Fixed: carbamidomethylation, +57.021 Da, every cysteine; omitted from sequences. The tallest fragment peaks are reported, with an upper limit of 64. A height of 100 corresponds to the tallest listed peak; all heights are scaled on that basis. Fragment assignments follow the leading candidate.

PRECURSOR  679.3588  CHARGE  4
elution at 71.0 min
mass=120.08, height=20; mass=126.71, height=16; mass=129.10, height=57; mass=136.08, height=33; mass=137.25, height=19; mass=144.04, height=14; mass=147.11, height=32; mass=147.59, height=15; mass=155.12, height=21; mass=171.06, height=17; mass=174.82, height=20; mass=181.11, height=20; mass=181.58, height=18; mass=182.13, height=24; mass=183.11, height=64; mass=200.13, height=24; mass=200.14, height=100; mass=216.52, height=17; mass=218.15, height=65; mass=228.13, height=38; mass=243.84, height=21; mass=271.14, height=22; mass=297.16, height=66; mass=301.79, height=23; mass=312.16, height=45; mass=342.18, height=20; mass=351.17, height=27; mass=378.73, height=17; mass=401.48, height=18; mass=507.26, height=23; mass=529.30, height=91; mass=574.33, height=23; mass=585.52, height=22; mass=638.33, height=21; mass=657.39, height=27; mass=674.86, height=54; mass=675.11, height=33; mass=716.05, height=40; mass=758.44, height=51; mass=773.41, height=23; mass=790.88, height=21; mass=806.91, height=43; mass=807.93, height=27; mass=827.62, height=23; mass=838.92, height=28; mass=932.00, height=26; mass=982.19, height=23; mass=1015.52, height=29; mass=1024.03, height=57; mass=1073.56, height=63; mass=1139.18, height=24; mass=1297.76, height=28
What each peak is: y1+ +K (147.11), y2+ +A (218.15), y5+ +PVD (529.30), y6+ +K (657.39), y7+ +T (758.44), y14++ (807.93), y18++ (1024.03), y19++ +V (1073.56), y19+++ (716.05), b2+ +QV (228.13), y1-H2O+ (129.10), y18-NH3++ (1015.52), b16-H2O++ (838.92), a2+ (200.14), parent-H2O++++ (674.86), parent-NH3++++ (675.11), int NGV (271.14), int PVD (312.16), int VANG (342.18), immonium F (120.08), immonium Y (136.08)
Leading candidate: QVANGVVDAFVHTVEQYVTKPVDAK
Confidence in the match: 0.90
PTMs: none
Formula: C122H192N32O38
Theoretical neutral mass: 2713.4075 Da
Precursor mass error: -0.5 ppm
Intensity explained: 55%
Bonds covered: 9 of 24
Protein match: NADPH-dependent aldehyde reductase YqhD (yqhD, Q46856)
Order not shown by the fragments: Q1-V2, A3-V6, D8-V11, H12-V18, P21-D23

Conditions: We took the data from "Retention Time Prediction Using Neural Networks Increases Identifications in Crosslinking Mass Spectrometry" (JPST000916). Sample source (organism): Escherichia coli. Peptides were generated by digestion with trypsin. Run on Q Exactive.